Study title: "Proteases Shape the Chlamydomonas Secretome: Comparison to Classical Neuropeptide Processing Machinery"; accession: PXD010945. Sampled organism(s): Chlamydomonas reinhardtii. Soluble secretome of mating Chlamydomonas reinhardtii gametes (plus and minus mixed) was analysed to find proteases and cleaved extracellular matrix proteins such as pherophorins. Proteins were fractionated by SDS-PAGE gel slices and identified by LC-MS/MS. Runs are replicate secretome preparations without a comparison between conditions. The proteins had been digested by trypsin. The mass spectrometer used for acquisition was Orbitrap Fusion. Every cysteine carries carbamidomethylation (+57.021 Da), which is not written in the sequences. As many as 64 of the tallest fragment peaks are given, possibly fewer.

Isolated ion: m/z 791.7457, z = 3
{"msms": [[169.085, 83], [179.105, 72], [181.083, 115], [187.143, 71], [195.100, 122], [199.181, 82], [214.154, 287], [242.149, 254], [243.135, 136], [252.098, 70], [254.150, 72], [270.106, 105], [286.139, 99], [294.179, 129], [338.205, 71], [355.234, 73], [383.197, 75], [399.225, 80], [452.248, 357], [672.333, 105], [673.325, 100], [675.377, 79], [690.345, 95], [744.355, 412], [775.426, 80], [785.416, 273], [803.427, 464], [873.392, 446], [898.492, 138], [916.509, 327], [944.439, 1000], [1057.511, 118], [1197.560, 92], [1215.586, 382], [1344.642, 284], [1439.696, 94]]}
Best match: QIIYDGLLLEGTLAEYESAFK - 99%
Precursor error: +0.1 ppm | Bond coverage: 13 of 20 | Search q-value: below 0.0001
Fragment matches: {"214.154": "a2", "242.149": "b2", "243.135": "internal LE", "286.139": "internal DGL", "294.179": "y2", "338.205": "b3-17", "355.234": "b3", "399.225": "internal DGLL", "452.248": "y4", "672.333": "b6-18", "673.325": "b6-17", "690.345": "b6", "744.355": "y6", "785.416": "b7-18", "803.427": "b7", "873.392": "y7", "898.492": "b8-18", "916.509": "b8", "944.439": "y8", "1057.511": "y9", "1197.560": "y11-18", "1215.586": "y11", "1344.642": "y12", "1439.696": "y13-18"}